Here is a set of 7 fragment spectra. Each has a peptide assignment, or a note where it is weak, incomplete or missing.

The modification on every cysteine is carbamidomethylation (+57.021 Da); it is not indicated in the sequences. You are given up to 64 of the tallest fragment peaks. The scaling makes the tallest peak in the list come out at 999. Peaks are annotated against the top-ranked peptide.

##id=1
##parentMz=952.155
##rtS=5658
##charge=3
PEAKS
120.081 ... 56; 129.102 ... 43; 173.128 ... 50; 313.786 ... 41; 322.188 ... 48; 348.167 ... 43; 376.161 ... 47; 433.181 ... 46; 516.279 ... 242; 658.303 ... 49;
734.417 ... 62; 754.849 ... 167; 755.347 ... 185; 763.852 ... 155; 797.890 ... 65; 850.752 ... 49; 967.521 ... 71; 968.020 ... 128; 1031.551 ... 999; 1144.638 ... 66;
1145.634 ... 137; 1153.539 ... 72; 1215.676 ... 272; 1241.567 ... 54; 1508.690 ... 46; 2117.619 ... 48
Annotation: 322.188 y2 | 734.417 y6 | 1031.551 y9 | 516.279 y9 2+ | 1144.638 y10 | 1215.676 y11 | 376.161 b5 | 433.181 b6 | 1153.539 b15 | 1508.690 b19-H2O | 348.167 a5 | 120.081 F immonium
Suggested sequence: GGGGFGGGPGPGGLQSGQTIALPAQ(+0.98)GLIEFR
Match probability: 0.85
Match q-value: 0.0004
Residues the ladder does not order: G1-F5, G7-Q15, S16-I20, P23-Q25, G26-E29, F30-R31

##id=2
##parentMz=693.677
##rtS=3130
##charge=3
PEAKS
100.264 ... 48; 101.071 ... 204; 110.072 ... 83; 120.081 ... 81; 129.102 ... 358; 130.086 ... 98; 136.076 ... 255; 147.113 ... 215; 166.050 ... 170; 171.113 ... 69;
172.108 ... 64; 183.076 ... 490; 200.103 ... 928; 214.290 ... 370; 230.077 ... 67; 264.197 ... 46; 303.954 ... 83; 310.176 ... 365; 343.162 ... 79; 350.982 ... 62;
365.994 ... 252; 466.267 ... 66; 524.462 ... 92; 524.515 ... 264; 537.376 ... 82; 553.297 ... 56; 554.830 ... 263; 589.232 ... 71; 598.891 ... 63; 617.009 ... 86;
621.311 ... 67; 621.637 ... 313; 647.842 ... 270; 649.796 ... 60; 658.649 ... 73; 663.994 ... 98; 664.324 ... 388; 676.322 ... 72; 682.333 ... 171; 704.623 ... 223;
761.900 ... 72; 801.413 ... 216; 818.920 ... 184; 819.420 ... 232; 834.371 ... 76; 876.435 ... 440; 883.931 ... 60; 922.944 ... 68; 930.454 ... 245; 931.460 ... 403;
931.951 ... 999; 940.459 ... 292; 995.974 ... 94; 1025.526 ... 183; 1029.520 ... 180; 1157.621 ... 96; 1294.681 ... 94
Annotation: 147.113 y1 | 310.176 y2 | 466.267 y4 | 553.297 y5 | 801.413 y7 | 930.454 y8 | 1029.520 y9 | 1157.621 y10 | 1294.681 y11 | 647.842 y11 2+ | 761.900 y13 2+ | 818.920 y14 2+ | 876.435 y15 2+ | 940.459 y16 2+ | 200.103 b2 | 129.102 y1-H2O | 130.086 y1-NH3 | 931.460 y16-H2O 2+ | 931.951 y16-NH3 2+ | 995.974 y17-NH3 2+ | 183.076 b2-NH3 | 172.108 a2 | 230.077 int N(+0.98)N | 343.162 int NVE | 101.071 Q immonium | 110.072 H immonium | 120.081 F immonium | 136.076 Y immonium | 819.420 y14 2+ iso1
Suggested sequence: AQQN(+0.98)NVEHKVETFSGVYK
Match probability: 0.80
Not ruled out: AQQNN(+0.98)VEHKVETFSGVYK [0.20]

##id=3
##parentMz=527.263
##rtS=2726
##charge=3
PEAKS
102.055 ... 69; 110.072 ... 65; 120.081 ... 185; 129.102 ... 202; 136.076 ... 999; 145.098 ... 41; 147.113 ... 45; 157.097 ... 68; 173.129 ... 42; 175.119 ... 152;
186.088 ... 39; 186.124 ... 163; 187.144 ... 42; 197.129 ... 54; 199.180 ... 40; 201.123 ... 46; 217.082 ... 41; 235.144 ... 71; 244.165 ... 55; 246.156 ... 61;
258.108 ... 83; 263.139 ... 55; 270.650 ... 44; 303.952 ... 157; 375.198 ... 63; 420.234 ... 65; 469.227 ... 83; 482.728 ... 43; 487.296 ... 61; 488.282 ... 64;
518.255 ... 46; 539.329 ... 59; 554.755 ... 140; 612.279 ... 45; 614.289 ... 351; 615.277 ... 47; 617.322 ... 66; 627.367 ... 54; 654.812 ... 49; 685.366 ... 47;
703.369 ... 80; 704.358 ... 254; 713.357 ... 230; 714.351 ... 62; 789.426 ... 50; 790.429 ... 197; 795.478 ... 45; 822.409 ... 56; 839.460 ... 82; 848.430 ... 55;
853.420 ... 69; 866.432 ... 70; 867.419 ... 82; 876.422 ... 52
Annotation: 175.119 y1 | 246.156 y2 | 375.198 y3 | 488.282 y4 | 617.322 y5 | 704.358 y6 | 867.419 y7 | 614.289 b5 | 713.357 b6 | 876.422 b7 | 685.366 a6 | 848.430 a7 | 217.082 int SE | 235.144 int VY-CO | 258.108 int QE | 263.139 int VY | 102.055 E immonium | 136.076 Y immonium
Suggested sequence: ARQEEVYSELQ(+0.98)AR
Match probability: 0.99
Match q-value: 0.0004
Residues the ladder does not order: A1-E5

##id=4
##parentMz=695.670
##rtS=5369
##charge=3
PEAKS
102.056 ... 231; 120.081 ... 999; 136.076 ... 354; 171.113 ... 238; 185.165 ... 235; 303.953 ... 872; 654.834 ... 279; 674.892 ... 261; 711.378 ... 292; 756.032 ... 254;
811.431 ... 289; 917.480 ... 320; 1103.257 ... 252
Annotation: 917.480 y8 | 654.834 y11 2+ | 711.378 y12 2+ | 811.431 y14 2+ | 120.081 F immonium | 136.076 Y immonium
Suggested sequence: SDM(+15.99)NTVLN(+0.98)YIFSHAQVTK
Match probability: 0.55

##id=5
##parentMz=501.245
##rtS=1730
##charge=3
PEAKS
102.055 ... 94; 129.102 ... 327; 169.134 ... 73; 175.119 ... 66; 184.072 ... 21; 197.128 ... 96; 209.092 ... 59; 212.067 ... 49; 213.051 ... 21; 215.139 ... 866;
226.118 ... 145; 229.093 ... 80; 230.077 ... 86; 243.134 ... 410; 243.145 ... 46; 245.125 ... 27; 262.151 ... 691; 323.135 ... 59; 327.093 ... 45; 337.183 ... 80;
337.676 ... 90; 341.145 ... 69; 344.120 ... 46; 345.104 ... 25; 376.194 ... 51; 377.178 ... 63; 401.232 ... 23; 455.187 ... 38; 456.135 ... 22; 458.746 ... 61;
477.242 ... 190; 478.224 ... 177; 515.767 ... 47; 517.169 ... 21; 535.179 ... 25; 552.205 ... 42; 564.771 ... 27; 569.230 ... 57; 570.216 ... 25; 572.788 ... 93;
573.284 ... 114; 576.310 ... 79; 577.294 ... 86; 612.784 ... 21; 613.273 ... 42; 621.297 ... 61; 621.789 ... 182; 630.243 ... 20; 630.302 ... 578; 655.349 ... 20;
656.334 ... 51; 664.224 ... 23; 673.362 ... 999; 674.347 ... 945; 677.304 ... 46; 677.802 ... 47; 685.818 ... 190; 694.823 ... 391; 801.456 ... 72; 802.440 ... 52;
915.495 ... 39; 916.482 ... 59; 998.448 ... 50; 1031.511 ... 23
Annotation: 175.119 y1 | 262.151 y2 | 376.194 y3 | 477.242 y4 | 576.310 y5 | 673.362 y6 | 337.183 y6 2+ | 801.456 y7 | 401.232 y7 2+ | 916.482 y8 | 458.746 y8 2+ | 1031.511 y9 | 573.284 y10 2+ | 630.302 y11 2+ | 694.823 y12 2+ | 243.134 b2 | 245.125 y2-NH3 | 655.349 y6-H2O | 656.334 y6-NH3 | 564.771 y10-NH3 2+ | 621.297 y11-H2O 2+ | 621.789 y11-NH3 2+ | 685.818 y12-H2O 2+ | 215.139 a2 | 169.134 int PV-CO | 197.128 int PV | 229.093 int NN | 230.077 int ND | 344.120 int NND | 345.104 int NDN(+0.98) | 102.055 E immonium
Suggested sequence: LENNDN(+0.98)KPVTNSR
Match probability: 0.70
Not ruled out: LENNDNKPVTN(+0.98)SR [0.15]; LEN(+0.98)NDNKPVTNSR [0.10]

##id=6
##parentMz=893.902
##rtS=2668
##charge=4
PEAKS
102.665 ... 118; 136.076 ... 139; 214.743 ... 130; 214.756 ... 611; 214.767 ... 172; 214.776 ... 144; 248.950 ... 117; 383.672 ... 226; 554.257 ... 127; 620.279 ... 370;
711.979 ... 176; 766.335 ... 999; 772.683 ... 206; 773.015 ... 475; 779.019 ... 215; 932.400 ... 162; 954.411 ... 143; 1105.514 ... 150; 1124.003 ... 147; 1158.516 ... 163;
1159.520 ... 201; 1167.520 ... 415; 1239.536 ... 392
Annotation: 554.257 y4 | 766.335 y6 | 383.672 y6 2+ | 954.411 y8 | 1239.536 y11 | 620.279 y11 2+ | 932.400 b18 2+ | 711.979 b21 3+ | 1124.003 b22 2+ | 1167.520 b23 2+ | 1158.516 b23-H2O 2+ | 136.076 Y immonium
Suggested sequence: SGSSHASQDASVSYPQHHVGNLSPTSTSPN(+0.98)SYER
Match probability: 0.60

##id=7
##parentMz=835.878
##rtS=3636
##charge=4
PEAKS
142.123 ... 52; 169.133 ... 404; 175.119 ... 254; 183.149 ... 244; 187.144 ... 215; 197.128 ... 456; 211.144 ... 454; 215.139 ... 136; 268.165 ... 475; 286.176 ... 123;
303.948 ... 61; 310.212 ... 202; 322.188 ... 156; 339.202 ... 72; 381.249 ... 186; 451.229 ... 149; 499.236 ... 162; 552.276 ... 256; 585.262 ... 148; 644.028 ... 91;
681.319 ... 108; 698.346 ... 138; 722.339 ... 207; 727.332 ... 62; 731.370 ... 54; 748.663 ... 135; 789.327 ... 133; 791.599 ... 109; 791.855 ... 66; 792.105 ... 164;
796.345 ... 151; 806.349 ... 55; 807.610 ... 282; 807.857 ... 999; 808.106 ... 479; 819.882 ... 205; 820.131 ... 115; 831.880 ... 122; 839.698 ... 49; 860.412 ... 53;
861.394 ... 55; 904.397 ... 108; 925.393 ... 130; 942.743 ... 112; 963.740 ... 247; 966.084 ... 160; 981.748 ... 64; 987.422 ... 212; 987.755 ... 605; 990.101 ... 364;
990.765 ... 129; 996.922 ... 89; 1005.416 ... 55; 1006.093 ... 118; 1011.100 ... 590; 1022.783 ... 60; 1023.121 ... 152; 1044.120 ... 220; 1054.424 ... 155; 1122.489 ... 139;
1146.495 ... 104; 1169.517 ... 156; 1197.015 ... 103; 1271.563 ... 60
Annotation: 175.119 y1 | 731.370 y6 | 860.412 y7 | 499.236 y8 2+ | 1169.517 y10 | 585.262 y10 2+ | 698.346 y12 2+ | 1122.489 y19 2+ | 748.663 y19 3+ | 839.698 y22 3+ | 925.393 y24 3+ | 963.740 y25 3+ | 987.422 y26 3+ | 1011.100 y27 3+ | 1044.120 y28 3+ | 807.610 y29 4+ | 211.144 b2 | 310.212 b3 | 381.249 b4 | 183.149 a2 | 819.882 precursor-CH4SO 4+ | 268.165 int PVA | 339.202 int PVAA | 807.857 y29 4+ iso1 | 808.106 y29 4+ iso2 | 820.131 precursor-CH4SO 4+ iso1 | 987.755 y26 3+ iso1
Suggested sequence: LPVAADEQTGN(+0.98)GERDEM(+15.99)DLLGDHEENLAER
Match probability: 0.80
Not ruled out: LPVAADEQ(+0.98)TGNGERDEM(+15.99)DLLGDHEENLAER [0.05]

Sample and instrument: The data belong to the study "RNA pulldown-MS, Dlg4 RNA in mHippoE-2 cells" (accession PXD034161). The sample originates from Mus musculus. The study seeks RNA-binding proteins that prefer m6A-modified RNA, using a biotinylated RNA bait from a known m6A site in the Dlg4 (PSD-95) mRNA 3'-UTR. Lysates of a mouse hippocampal cell line were pulled down with m6A-RNA, unmodified A-RNA or no RNA, and the eluates were compared by proteomics. Biotinylated synthetic RNA baits (A or m6A) on streptavidin-agarose incubated with mHippoE-2 cell lysate, washed at least five times, eluted with free biotin; LC-MS/MS on Q Exactive HF. For digestion, trypsin was used. Instrument of acquisition: Q Exactive HF.